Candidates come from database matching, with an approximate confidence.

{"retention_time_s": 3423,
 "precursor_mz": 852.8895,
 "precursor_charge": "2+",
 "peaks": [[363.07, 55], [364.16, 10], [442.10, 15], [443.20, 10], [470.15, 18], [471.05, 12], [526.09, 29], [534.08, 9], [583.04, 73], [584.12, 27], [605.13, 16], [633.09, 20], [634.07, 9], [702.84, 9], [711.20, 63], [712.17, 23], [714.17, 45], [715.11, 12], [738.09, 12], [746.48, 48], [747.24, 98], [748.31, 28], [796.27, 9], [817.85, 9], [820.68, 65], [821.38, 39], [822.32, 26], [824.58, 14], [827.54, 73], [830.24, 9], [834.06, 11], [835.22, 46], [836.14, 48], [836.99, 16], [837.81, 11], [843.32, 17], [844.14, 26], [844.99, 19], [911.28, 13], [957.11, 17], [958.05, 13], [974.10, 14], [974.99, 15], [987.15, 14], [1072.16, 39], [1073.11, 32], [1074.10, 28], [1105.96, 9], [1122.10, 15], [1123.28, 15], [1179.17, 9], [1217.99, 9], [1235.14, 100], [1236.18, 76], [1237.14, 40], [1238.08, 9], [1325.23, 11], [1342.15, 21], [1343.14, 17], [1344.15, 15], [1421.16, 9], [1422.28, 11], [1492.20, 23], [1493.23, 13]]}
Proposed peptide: LVAWYDNEMGYSTR
Probability correct: 0.99
Mods: none; Formula: C76H109N19O24S; Precursor mass error: +1.8 ppm; Intensity explained: 52%; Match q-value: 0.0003; Order not shown by the fragments: S12-R14
Peaks accounted for: 1235.14 y10 | 747.24 y12++ | 1236.18 y10 isotope | 583.04 y5 | 711.20 y11++ | 363.07 y3 | 714.17 y6 | 1072.16 y9 | 1073.11 y9 isotope | 526.09 y4 | 584.12 y5 isotope | 1492.20 y12 | 633.09 b5 | 470.15 b4 | 957.11 y8 | 843.32 y7 | 605.13 a5 | 1122.10 b9 | 442.10 a4 | 958.05 y8 isotope | 1493.23 y12 isotope | 715.11 y6 isotope | 1325.23 b11-NH3 | 364.16 y3 isotope | 796.27 y13++ | 634.07 b5 isotope | 1179.17 b10 | 1421.16 y11

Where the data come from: Digest: trypsin. Ions fragmented via CID. Fragment masses are of low resolution, good to about 0.5 m/z.